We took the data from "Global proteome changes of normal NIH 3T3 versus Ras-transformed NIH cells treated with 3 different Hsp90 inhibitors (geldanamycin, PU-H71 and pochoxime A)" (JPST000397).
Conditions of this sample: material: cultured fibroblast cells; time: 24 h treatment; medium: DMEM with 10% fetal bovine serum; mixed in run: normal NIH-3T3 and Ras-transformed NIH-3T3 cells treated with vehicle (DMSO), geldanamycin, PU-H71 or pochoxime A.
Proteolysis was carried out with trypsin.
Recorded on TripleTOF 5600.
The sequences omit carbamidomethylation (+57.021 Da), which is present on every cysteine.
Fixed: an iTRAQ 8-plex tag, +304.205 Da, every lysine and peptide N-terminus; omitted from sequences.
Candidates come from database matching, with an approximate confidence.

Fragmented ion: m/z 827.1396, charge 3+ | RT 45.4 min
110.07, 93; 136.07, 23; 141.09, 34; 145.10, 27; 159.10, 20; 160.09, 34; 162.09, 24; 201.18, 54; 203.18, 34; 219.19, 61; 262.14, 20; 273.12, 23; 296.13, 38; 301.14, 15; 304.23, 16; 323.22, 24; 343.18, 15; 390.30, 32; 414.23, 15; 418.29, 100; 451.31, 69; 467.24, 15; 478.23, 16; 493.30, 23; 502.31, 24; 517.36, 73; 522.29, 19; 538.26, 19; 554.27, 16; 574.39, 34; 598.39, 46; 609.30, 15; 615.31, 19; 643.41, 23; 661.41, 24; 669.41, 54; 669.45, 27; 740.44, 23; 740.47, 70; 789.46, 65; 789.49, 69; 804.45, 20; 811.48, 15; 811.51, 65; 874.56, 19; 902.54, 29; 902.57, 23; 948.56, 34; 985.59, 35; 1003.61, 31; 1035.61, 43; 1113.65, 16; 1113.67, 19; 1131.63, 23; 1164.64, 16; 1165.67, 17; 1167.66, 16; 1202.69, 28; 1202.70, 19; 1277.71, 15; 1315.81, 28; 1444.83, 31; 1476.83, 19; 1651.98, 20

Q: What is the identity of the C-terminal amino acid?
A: Lysine (K).

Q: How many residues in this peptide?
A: The peptide is 18 residues long.

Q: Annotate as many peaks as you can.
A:
y1 +K	451.31
y2 +F	598.39
y3 +A	669.41
y4 +A	740.47
y5 +A	811.51
y6 +H	948.56
y7 +S	1035.61
y8 +E	1164.64
y9 +L	1277.71
y11 +QA	1476.83
b2 +LV	517.36
b3 +G	574.39
b4 +S	661.41
b5 +Q	789.49
b6 +L	902.57
b7 +T	1003.61
b9 +QA	1202.70
b10 +L	1315.81
b11 +E	1444.83
b4-H2O	643.41
b7-H2O	985.59
b8-H2O	1113.65
a1	390.30
internal-GSQ	273.12
internal-SHA	296.13

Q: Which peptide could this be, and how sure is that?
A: LVGSQLTQALESHAAAFK (confidence 0.99)

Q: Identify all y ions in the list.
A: y1, y2, y3, y4, y5, y6, y7, y8, y9 and y11.